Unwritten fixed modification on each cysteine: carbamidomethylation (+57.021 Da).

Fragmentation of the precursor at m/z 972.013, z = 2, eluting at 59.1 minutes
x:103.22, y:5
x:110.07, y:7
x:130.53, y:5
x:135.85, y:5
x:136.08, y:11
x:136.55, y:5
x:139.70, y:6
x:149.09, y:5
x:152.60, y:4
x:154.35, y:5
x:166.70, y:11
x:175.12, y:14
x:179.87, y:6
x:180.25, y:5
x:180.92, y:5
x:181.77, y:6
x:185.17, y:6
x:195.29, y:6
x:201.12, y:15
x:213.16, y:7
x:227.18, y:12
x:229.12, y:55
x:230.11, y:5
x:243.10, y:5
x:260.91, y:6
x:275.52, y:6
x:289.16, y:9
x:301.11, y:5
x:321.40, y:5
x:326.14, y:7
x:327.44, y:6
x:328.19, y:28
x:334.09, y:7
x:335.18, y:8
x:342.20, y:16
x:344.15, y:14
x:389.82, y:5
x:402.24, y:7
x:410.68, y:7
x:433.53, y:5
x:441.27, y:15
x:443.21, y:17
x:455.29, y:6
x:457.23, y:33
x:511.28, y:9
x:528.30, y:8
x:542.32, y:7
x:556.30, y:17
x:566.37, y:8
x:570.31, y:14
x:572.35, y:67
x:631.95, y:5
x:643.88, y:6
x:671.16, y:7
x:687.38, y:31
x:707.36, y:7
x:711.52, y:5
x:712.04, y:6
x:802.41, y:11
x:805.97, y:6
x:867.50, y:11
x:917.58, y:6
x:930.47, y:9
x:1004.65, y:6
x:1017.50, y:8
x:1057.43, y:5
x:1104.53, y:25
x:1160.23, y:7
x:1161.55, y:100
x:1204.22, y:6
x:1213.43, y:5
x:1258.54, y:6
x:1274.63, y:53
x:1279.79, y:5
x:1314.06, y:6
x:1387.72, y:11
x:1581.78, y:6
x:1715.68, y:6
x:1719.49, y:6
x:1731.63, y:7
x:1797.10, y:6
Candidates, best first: {"VEVDLLIGSSQDDGLINR": 0.99}
Formula: C82H139N23O31
Calculated monoisotopic mass: 1942.0007 Da
Species: Homo sapiens
Measured neutral mass: 1942.011 Da
Labelled peaks:
ion	m/z
y1	175.12
y2	289.16
y3	402.24
y5	572.35
y6	687.38
y7	802.41
y8	930.47
y9	1017.50
y10	1104.53
y11	1161.55
y12	1274.63
y13	1387.72
b2	229.12
b3	328.19
b4	443.21
b5	556.30
a2	201.12
a5	528.30
LL internal	227.18
EVD-H2O internal	326.14
DLL internal	342.20
EVD internal	344.15
VDLL internal	441.27
EVDL internal	457.23

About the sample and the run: Species of origin: Homo sapiens. Recorded for this sample: clinical group: histologically normal; time: adult; material: heart; extract: SDS-PAGE gel protein fractionation; method: gel fractionation, LTQ Orbitrap Velos; fraction: 13. Fragmentation method: HCD.